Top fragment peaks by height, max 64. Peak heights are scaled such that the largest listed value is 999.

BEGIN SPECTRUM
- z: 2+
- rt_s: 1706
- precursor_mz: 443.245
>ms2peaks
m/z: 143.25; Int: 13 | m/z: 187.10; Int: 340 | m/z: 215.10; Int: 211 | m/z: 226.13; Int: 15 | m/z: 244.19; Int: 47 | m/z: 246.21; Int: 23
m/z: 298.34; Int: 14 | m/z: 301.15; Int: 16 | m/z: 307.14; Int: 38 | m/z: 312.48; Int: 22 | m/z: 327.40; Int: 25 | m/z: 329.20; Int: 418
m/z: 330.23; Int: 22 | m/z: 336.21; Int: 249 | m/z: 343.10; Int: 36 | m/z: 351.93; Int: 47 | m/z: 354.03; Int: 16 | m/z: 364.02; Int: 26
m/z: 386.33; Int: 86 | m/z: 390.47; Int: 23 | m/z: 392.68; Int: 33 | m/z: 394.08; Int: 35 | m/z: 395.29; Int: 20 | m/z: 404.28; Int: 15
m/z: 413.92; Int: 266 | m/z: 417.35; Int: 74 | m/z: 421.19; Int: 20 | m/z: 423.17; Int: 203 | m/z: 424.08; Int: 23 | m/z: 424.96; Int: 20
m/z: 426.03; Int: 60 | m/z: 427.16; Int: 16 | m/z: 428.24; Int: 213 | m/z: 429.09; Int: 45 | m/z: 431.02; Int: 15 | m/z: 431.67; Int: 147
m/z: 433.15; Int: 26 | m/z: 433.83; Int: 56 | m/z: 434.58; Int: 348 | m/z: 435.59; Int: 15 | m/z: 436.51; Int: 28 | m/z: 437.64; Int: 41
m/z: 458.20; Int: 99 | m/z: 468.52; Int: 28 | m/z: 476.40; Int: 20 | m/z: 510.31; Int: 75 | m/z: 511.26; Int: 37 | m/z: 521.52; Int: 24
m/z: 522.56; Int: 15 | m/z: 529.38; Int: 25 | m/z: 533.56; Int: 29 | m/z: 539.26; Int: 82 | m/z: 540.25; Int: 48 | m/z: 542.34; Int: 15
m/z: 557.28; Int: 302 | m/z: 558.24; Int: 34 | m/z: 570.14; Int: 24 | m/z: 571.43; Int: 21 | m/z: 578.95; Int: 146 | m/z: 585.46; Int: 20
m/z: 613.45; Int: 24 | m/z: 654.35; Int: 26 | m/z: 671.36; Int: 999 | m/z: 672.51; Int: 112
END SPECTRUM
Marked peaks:
428.24 → y4
557.28 → y5
671.36 → y6
336.21 → y6++
215.10 → b2
458.20 → b4
187.10 → a2
329.20 → y3 or b3
539.26 → b5-H2O or y5-H2O
434.58 → precursor-H2O++
429.09 → y4 isotope
558.24 → y5 isotope
672.51 → y6 isotope
Proposed sequence: TLNEVPGR, 99%
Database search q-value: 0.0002
Source protein: Large ribosomal subunit protein uL10 (rplJ, A0A1E7YQY2)
Residues: 152-159
Taxon: Acidithiobacillus caldus
Order taken from the database: T1-L2, V5-R8

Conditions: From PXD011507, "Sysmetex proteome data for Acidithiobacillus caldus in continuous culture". This one is from Acidithiobacillus caldus. Reference proteome of the acidophilic sulfur-oxidising bacterium Acidithiobacillus caldus grown axenically in continuous culture, part of a biomining project studying planktonic and biofilm cells of single and mixed acidophile cultures on chalcopyrite. The sample: strain: DSM 8584; genome: GCF_000175575.2; setting: axenic continuous culture, 38 °C; medium: Mackintosh basal salt medium with 5 mM potassium tetrathionate, pH 2.0. Protease used: trypsin. Acquisition: CID on LTQ Orbitrap Elite. The fragment scans are low resolution (about ±0.5 m/z).